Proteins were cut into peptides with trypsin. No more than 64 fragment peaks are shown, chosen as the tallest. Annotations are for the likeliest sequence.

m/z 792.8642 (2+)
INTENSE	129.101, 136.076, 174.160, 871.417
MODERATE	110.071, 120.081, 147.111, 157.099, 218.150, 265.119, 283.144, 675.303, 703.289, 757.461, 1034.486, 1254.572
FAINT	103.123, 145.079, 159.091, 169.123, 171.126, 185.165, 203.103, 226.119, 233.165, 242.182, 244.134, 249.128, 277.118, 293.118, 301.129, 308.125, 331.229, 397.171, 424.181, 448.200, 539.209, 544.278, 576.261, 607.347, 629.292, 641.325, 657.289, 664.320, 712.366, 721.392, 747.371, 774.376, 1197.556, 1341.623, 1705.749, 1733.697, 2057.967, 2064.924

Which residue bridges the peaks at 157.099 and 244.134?
The gap is 87.035, which matches serine (S), residue mass 87.032.

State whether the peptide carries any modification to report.
No reportable modification.

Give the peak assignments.
129.101 [a2]; 871.417 [y7]; 136.076 [imm(Y)]; 1034.486 [y8]; 120.081 [imm(F)]; 147.111 [y1]; 1254.572 [y10]; 157.099 [b2]; 774.376 [y6]; 544.278 [y4]; 1197.556 [y9]; 1341.623 [y11]; 244.134 [b3]; 226.119 [b3-H2O]; 308.125 [int SGY]

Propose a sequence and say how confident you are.
1) VGSSGYYPTESYFK, probability 99%

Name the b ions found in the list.
b2 and b3.

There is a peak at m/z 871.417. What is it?
m/z 871.417: y7, the last 7 residues (PTESYFK), charge 1+.

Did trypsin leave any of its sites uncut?
None were missed.

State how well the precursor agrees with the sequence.
Expected m/z 792.8645; deviation -0.3 ppm.